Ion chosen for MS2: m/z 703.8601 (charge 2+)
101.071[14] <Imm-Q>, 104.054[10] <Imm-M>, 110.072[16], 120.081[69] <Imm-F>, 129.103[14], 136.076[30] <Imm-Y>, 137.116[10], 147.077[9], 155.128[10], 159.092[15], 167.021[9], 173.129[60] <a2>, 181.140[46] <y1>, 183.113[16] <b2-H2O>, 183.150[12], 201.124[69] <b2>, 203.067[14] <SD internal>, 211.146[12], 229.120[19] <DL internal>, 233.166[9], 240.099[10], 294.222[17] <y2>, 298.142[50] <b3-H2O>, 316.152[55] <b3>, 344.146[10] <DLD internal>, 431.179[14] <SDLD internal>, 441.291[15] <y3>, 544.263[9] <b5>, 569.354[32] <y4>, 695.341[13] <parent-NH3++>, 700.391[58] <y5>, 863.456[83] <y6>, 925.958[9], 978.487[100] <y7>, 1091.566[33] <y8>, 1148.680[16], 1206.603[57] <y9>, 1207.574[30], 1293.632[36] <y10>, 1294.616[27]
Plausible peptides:
#1 LSDLDYMQFIR[+6.0201] (0.99)
Mass error: +3.5 ppm | Bond coverage: 10 of 10 | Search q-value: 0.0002 | Neutral mass: 1405.706 Da

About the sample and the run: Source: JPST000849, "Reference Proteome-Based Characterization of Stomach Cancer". The sample was taken from Homo sapiens. Conditions of this sample: strain: SNU-16; material: cells; health: stomach cancer; fraction: fraction 6. The digest was prepared with trypsin. Fragmentation: HCD; instrument: Q Exactive.